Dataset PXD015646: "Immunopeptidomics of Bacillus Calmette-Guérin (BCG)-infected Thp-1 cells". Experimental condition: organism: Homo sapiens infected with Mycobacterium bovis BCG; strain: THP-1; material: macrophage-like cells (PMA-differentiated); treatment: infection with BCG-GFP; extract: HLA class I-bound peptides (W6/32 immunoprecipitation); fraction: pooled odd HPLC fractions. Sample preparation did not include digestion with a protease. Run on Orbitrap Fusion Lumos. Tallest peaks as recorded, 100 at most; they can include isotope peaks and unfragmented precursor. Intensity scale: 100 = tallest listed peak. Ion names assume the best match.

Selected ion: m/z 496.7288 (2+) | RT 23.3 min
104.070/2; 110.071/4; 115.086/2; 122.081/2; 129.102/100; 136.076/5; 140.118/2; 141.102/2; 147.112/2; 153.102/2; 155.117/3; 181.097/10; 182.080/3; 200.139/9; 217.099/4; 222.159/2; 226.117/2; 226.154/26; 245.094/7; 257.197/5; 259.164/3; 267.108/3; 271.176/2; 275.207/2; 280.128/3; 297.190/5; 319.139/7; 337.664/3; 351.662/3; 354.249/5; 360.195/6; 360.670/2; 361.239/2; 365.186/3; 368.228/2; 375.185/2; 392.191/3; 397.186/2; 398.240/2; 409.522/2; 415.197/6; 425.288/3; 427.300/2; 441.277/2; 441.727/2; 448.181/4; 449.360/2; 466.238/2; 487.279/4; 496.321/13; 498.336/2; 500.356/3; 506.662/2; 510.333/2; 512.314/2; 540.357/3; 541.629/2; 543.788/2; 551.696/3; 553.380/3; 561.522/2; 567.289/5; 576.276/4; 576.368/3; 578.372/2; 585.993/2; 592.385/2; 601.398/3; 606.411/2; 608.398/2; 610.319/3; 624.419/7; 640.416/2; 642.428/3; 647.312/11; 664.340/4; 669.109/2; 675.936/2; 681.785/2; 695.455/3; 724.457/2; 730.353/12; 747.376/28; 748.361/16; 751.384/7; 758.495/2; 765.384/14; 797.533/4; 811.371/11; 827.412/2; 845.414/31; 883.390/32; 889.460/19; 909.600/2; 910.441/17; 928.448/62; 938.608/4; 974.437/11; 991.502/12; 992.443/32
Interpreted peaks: 182.080 y1 +Y | 319.139 y2 +H | 448.181 y3 +E | 576.276 y4 +K | 647.312 y5 +A | 748.361 y6 +T | 845.414 y7 +P | 245.094 b2 +M(+15.99)P | 337.664 b6++ | 811.371 b7 +H | 280.128 y4-NH3++ | 730.353 y6-H2O | 181.097 b2-CH4SO | 610.319 b6-CH4SO | 747.376 b7-CH4SO | 397.186 b7-H2O++ | 217.099 a2 | 992.443 precursor | 110.071 Imm-H | 136.076 Imm-Y
Proposed peptide: M(+15.99)PTAKEHY
Assignment confidence: 0.99
Molecular formula: C43H65N11O14S
Precursor error: -0.3 ppm
Share of listed intensity explained: 29%
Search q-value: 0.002
From protein: Ankyrin repeat domain-containing protein 17 (ANKRD17, O75179)
Residues the ladder does not order: none